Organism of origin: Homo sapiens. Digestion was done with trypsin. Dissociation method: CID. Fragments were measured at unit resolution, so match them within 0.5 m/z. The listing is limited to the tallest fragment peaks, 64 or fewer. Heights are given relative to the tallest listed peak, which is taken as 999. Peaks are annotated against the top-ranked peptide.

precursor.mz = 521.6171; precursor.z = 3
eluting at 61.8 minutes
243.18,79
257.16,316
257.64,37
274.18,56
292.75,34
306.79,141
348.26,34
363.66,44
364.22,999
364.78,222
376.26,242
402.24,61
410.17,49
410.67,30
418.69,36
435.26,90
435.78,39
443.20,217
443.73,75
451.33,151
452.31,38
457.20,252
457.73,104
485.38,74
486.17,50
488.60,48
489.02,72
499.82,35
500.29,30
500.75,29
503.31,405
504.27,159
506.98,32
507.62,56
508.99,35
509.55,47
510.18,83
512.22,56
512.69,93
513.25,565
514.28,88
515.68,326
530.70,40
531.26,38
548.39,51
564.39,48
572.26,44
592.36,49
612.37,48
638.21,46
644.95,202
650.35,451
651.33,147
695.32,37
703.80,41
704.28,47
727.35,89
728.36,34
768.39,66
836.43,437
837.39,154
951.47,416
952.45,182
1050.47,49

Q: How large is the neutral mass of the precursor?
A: Multiplying (m/z − 1.00728) by 3 gives a neutral mass of 1561.829 Da.

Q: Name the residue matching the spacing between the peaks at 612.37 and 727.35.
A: Peak-to-peak difference 114.98; matches aspartate (D), residue mass 115.03.

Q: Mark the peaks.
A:
402.24 y3 +NIR
503.31 y4 +T
650.35 y5 +F
836.43 y6 +W
418.69 y6(2+)
951.47 y7 +D
1050.47 y8 +V
376.26 b1 +[+304.2071]-A
513.25 b2 +H
257.16 b2(2+)
612.37 b3 +V
306.79 b3(2+)
727.35 b4 +D
364.22 b4(2+)
457.20 b5(2+) +W
348.26 a1
515.68 parent-H2O(3+)
504.27 y4 isotope
514.28 b2 isotope
651.33 y5 isotope
728.36 b4 isotope
837.39 y6 isotope
952.45 y7 isotope

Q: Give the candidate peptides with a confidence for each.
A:
* [+304.2071]-AHVDWFTNIR - very strong

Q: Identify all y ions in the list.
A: y3, y4, y5, y6, y7 and y8.

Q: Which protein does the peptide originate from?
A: Mitochondrial inner membrane protease ATP23 homolog (ATP23, Q9Y6H3), residues 136 to 145.